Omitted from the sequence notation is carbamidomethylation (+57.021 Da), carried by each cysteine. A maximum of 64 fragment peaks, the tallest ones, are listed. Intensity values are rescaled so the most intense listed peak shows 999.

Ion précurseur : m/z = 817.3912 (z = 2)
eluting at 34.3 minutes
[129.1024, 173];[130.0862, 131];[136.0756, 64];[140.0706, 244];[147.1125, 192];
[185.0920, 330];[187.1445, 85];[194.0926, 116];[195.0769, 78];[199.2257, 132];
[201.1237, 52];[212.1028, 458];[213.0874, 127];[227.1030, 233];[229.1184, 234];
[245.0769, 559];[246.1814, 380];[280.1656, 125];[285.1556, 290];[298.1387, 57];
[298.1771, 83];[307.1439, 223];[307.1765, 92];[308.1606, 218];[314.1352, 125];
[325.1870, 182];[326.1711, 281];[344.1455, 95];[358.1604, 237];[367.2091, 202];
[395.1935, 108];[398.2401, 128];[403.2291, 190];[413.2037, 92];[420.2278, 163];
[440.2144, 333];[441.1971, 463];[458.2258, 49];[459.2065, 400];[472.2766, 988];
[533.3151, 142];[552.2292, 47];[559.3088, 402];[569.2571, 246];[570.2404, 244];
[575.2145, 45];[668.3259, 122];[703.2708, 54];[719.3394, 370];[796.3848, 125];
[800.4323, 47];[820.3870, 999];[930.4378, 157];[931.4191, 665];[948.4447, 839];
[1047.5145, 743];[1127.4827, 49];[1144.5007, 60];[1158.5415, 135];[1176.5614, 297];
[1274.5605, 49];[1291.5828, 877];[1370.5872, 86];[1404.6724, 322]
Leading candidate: QTIDEVQTCSPEVK, 99%
Elemental formula: C67H112N18O27S
Precursor mass error: +0.8 ppm
Share of listed intensity explained: 81%
Measured neutral mass: 1632.768 Da
Residues whose order the peaks leave open: Q1-T2, P11-E12
Interpreted peaks: y1-H2O = 129.1024, y1-NH3 = 130.0862, y1 = 147.1125, int(SP) = 185.0920, int(ID-CO) = 201.1237, b2-H2O = 212.1028, b2-NH3 = 213.0874, int(PE) = 227.1030, int(ID) = 229.1184, int(DE) = 245.0769, y2 = 246.1814, int(SPE) = 314.1352, b3-H2O = 325.1870, b3-NH3 = 326.1711, int(DEV) = 344.1455, int(IDE) = 358.1604, int(SPEV) = 413.2037, b4-H2O = 440.2144, b4-NH3 = 441.1971, b4 = 458.2258, int(TIDE) = 459.2065, y4 = 472.2766, y5 = 559.3088, b5-H2O = 569.2571, b5-NH3 = 570.2404, b6-H2O = 668.3259, y6 = 719.3394, b7-H2O = 796.3848, y7 = 820.3870, y8-H2O = 930.4378, y8-NH3 = 931.4191, y8 = 948.4447, y9 = 1047.5145, b10-H2O = 1144.5007, y10-H2O = 1158.5415, y10 = 1176.5614, y11-NH3 = 1274.5605, y11 = 1291.5828, b12-H2O = 1370.5872, y12 = 1404.6724

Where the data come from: The sample is from Schistosoma mansoni. Digestion was done with trypsin.